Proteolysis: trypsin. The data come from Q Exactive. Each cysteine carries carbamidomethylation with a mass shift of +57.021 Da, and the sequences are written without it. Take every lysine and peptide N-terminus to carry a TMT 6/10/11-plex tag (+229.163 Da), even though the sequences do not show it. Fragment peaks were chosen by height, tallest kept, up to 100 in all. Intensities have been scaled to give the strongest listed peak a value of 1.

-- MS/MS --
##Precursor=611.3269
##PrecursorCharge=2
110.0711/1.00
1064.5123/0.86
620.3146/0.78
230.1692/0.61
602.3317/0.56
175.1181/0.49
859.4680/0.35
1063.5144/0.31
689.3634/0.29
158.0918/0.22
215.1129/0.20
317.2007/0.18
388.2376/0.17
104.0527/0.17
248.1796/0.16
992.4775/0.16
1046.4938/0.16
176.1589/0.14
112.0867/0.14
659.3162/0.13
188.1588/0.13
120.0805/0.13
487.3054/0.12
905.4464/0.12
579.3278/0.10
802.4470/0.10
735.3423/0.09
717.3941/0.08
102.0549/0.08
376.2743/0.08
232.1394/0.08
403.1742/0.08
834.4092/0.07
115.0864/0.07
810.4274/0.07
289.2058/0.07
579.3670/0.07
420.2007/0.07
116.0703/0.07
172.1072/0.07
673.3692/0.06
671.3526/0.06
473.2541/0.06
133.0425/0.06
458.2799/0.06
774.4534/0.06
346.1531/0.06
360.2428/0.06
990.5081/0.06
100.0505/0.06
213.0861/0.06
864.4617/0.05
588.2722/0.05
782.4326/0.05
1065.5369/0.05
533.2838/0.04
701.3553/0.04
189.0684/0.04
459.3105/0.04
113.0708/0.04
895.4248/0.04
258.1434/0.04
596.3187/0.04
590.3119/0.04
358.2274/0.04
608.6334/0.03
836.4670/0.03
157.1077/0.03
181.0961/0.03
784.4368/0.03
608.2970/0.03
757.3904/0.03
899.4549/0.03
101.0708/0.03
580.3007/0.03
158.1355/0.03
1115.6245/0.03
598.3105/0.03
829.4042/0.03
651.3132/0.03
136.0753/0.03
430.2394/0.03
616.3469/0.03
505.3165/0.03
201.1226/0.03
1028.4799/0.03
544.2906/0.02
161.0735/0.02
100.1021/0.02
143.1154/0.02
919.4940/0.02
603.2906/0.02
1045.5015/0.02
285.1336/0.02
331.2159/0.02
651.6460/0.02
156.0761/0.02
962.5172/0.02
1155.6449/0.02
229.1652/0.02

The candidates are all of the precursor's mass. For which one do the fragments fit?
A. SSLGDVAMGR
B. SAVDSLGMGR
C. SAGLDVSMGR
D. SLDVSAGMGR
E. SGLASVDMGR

SAVDSLGMGR, labeled B.

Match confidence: 99%
Peak labels: Imm-M = 104.0527; Imm-R-NH3 = 112.0867; y1-H2O = 157.1077; y1-NH3 = 158.0918; internal GM-CO = 161.0735; y1 = 175.1181; internal GM = 189.0684; internal SL = 201.1226; y2-NH3 = 215.1129; tag ion = 230.1692; y2 = 232.1394; internal SLG = 258.1434; a1 = 289.2058; b1 = 317.2007; y3-NH3 = 346.1531; a2 = 360.2428; b2 = 388.2376; y4-NH3 = 403.1742; y4 = 420.2007; a3 = 459.3105; b3 = 487.3054; y5 = 533.2838; b4 = 602.3317; y6-NH3 = 603.2906; y6 = 620.3146; b5-H2O = 671.3526; b5 = 689.3634; y7 = 735.3423; a6 = 774.4534; b6-H2O = 784.4368; b6 = 802.4470; y8 = 834.4092; b7 = 859.4680; y9 = 905.4464; a8 = 962.5172; b8 = 990.5081